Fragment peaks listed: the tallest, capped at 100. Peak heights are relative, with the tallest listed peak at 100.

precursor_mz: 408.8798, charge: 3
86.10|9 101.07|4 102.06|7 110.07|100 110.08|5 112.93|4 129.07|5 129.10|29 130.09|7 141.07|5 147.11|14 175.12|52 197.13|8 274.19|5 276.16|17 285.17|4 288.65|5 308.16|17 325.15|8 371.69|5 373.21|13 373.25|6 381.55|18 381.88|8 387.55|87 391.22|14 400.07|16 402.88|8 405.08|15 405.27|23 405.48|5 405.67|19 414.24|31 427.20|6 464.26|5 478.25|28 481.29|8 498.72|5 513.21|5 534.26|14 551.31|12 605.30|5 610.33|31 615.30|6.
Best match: QRPVEHGM(ox)VR [confident]
PTMs: oxidation on M8; Calculated mass: 1223.6193 Da; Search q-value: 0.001; From protein: Translation initiation factor IF-2 (infB, A0ABX6EI45); Order not fixed by the main ion series: Q1-R2, P3-V4, G7-M8
Fragment ions: a1 = 101.07, immonium E = 102.06, immonium H = 110.07, y1 = 175.12, y2 = 274.19, y5-CH4SO++ = 276.16, b2 = 285.17, y5++ = 308.16, p-CH4SO+++ = 387.55, p-H2O+++ = 402.88, y4-CH4SO = 414.24, b4-NH3 = 464.26, y4 = 478.25, b4 = 481.29, y5-CH4SO = 551.31, b5 = 610.33, y5 = 615.30

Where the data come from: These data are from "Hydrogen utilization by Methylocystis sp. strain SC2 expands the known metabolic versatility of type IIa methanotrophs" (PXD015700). Organism: Methylocystis hydrogenophila. Experimental condition: strain: SC2; material: cells. The peptides come from proteins digested with trypsin. The instrument used was Q Exactive.